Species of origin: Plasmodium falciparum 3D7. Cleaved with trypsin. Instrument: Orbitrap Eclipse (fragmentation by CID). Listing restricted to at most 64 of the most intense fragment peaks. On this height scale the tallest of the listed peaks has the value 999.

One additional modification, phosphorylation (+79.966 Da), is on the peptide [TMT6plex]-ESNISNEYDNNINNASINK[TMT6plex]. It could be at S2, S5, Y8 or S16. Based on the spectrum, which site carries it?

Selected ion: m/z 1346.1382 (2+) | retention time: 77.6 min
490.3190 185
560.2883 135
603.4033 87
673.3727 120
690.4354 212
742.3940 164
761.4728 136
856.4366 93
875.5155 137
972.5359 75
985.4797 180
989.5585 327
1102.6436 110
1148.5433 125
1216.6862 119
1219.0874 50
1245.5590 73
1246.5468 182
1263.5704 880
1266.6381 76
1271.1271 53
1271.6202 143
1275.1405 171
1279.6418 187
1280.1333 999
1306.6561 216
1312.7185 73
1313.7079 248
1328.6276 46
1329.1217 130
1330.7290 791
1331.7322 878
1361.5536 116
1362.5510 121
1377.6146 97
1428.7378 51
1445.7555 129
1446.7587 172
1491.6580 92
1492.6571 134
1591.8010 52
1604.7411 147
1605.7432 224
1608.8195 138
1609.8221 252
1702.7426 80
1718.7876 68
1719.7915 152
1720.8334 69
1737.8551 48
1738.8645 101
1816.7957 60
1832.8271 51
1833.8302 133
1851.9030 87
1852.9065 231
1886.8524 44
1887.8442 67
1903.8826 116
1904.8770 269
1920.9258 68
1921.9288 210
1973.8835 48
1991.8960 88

Site assignment: S5 ([TMT6plex]-ESNIS[Phospho]NEYDNNINNASINK[TMT6plex]). Localization to S5 is in line with b3 at 560.2883 and b4 at 673.3727; localization to S2 is not. Fits S5, not Y8: y12 at 1608.8195, y13 at 1737.8551 and y14 at 1851.9030. It is S5, and not S16, that fits y4 at 690.4354, y7 at 989.5585 and y10 at 1330.7290.

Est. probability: 99%
Assignments: 490.3190 y2, 560.2883 b3, 603.4033 y3, 673.3727 b4, 690.4354 y4, 742.3940 b5-H3PO4, 761.4728 y5, 856.4366 b6-H3PO4, 875.5155 y6, 972.5359 y7-NH3, 985.4797 b7-H3PO4, 989.5585 y7, 1102.6436 y8, 1148.5433 b8-H3PO4, 1216.6862 y9, 1263.5704 b9-H3PO4, 1312.7185 y10-H2O, 1313.7079 y10-NH3, 1330.7290 y10, 1331.7322 y10 isotope, 1361.5536 b9, 1362.5510 b9 isotope, 1377.6146 b10-H3PO4, 1428.7378 y11-NH3, 1445.7555 y11, 1446.7587 y11 isotope, 1491.6580 b11-H3PO4, 1492.6571 b11-H3PO4 isotope, 1591.8010 y12-NH3, 1604.7411 b12-H3PO4, 1605.7432 b12-H3PO4 isotope, 1608.8195 y12, 1609.8221 y12 isotope, 1718.7876 b13-H3PO4, 1720.8334 y13-NH3, 1737.8551 y13, 1832.8271 b14-H3PO4, 1851.9030 y14, 1920.9258 y15-H3PO4